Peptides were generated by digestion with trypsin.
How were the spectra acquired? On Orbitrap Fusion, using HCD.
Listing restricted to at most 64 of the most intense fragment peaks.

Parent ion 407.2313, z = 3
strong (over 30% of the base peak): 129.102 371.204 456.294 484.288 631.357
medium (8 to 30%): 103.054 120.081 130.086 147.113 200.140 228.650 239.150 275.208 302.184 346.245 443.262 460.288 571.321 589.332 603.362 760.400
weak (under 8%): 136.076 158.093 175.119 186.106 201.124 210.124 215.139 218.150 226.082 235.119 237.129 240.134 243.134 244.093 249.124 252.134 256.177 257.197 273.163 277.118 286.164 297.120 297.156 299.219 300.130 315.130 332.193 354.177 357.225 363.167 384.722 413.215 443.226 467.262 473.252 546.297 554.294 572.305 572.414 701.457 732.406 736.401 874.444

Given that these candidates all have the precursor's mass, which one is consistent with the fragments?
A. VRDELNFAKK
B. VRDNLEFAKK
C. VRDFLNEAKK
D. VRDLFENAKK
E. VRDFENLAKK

Answer D: VRDLFENAKK.

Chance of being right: 99%
Matched peaks:
* 484.288 = b4
* 371.204 = b3
* 129.102 = y1-H2O
* 631.357 = b5
* 456.294 = a4
* 603.362 = a5
* 120.081 = b2-NH3++
* 460.288 = y4
* 589.332 = y5
* 147.113 = y1
* 200.140 = AK internal
* 275.208 = y2
* 346.245 = y3
* 571.321 = y5-H2O
* 130.086 = y1-NH3
* 760.400 = b6
* 443.262 = y4-NH3
* 239.150 = b2-NH3
* 732.406 = a6
* 256.177 = b2
* 354.177 = b3-NH3
* 572.305 = y5-NH3
* 286.164 = y5-H2O++
* 226.082 = EN-H2O internal
* 257.197 = y2-H2O
* 244.093 = EN internal
* 186.106 = b3++
* 736.401 = y6
* 467.262 = b4-NH3
* 443.226 = ENAK internal
* 874.444 = b7
* 277.118 = FE internal
* 249.124 = FE-CO internal
* 315.130 = ENA internal
* 297.120 = ENA-H2O internal